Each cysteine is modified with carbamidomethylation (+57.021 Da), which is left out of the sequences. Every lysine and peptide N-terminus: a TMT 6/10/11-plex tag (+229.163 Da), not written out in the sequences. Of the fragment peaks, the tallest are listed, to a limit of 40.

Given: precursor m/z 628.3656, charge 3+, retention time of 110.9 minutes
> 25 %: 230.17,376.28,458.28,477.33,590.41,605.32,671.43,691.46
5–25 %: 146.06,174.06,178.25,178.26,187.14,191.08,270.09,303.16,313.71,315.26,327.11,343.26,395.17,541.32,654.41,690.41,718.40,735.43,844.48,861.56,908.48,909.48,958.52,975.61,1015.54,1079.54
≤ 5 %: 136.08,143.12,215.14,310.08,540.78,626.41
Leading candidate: IDM(+15.99)IW(+3.99)NGLTITK
P(correct): 0.90
Molecular formula: C79[13C]8H145N17[15N]2O24S | Monoisotopic mass: 1882.0640 Da | Explained intensity: 76% | Bond coverage: 11 of 11 | Protein: Extracellular solute-binding protein family 3 (Dhaf_4550, B8FWQ3) | Protein's organism: Desulfitobacterium hafniense | Precursor neutral mass: 1882.075 Da
Fragment ions:
m/z 376.28: y1 +K
m/z 477.33: y2 +T
m/z 590.41: y3 +I
m/z 691.46: y4 +T
m/z 861.56: y6 +GL
m/z 975.61: y7 +N
m/z 343.26: b1 +I
m/z 458.28: b2 +D
m/z 605.32: b3 +M(+15.99)
m/z 718.40: b4 +I
m/z 908.48: b5 +W(+3.99)
m/z 1079.54: b7 +NG
m/z 541.32: b3-CH4SO
m/z 654.41: b4-CH4SO
m/z 844.48: b5-CH4SO
m/z 958.52: b6-CH4SO
m/z 1015.54: b7-CH4SO
m/z 315.26: a1
m/z 690.41: a4
m/z 187.14: internal-LT-CO
m/z 215.14: internal-LT
m/z 230.17: intact tag
m/z 909.48: b5 13C

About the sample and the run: Source species: Desulfitobacterium hafniense DCB-2. Sample details: strain: DCB-2; material: cells; extract: OFF-Gel peptide fraction; fraction: 05. For digestion, trypsin was used. Acquisition: HCD on Orbitrap Fusion Lumos.